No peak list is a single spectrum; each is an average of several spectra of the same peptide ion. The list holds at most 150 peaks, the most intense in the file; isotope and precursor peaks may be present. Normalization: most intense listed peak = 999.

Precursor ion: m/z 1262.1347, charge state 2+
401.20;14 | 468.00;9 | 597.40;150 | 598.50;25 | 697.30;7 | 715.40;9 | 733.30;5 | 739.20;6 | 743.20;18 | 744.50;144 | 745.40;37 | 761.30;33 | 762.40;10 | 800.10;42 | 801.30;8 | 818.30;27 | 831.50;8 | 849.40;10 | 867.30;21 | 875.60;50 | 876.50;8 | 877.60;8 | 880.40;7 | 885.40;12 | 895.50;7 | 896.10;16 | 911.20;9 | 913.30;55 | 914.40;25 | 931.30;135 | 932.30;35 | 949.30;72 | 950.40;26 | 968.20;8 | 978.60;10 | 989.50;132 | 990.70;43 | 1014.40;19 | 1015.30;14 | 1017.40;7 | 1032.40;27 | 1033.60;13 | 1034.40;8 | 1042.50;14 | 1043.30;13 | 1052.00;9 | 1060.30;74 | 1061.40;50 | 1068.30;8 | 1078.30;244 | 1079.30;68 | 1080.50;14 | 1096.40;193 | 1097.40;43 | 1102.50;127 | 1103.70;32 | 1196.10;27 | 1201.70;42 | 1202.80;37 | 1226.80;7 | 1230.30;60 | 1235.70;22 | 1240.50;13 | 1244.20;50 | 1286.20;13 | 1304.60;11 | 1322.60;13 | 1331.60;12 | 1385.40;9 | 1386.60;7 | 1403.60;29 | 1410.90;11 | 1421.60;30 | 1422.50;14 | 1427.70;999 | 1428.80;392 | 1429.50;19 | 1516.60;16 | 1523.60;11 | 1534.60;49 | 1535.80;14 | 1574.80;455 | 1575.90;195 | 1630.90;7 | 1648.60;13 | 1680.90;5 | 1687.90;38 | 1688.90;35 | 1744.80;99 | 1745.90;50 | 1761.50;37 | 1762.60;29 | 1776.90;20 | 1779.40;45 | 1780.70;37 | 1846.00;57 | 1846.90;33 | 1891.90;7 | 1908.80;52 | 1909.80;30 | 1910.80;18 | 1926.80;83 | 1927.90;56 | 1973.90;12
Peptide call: ESM[+15.9949]GEQTGLFPEVLNMFPVLLR
Match confidence: firm
PTMs: oxidation on M3; Calculated mass: 2522.2549 Da; Share of listed intensity explained: 76%; Bond coverage: 11 of 21; From protein: Cytochrome P450 2D3 (Cyp2d3, P12938); Residues whose order the peaks leave open: E1-Q6, P11-E12, P18-R22
What each peak is:
1427.70,y12+
1574.80,y13+
1428.80,y12+ 13C
1078.30,b10-H2O+
1575.90,y13+ 13C
1096.40,b10+
597.40,y5+
744.50,y6+
931.30,b9-H2O+
989.50,y8+
1102.50,y9+
1744.80,y15+
1926.80,b17+
949.30,b9+
1846.00,y16+
1927.90,b17+ 13C
1908.80,b17-H2O+
875.60,y7+
1745.90,y15+ 13C
1534.60,b14+
1097.40,b10+ 13C
1201.70,y10+
1687.90,y14+
745.40,y6+ 13C
1202.80,y10+ 13C
1688.90,y14+ 13C
761.30,b7-H2O+
1846.90,y16+ 13C
1103.70,y9+ 13C
1421.60,b13+
1403.60,b13-H2O+
818.30,b8-H2O+
950.40,b9+ 13C
598.50,y5+ 13C
1422.50,b13+ 13C
762.40,b7-H2O+ 13C
876.50,y7+ 13C

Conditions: Organism of origin: Rattus norvegicus. Fragmentation by CID. The fragment scans are low resolution (about ±0.5 m/z).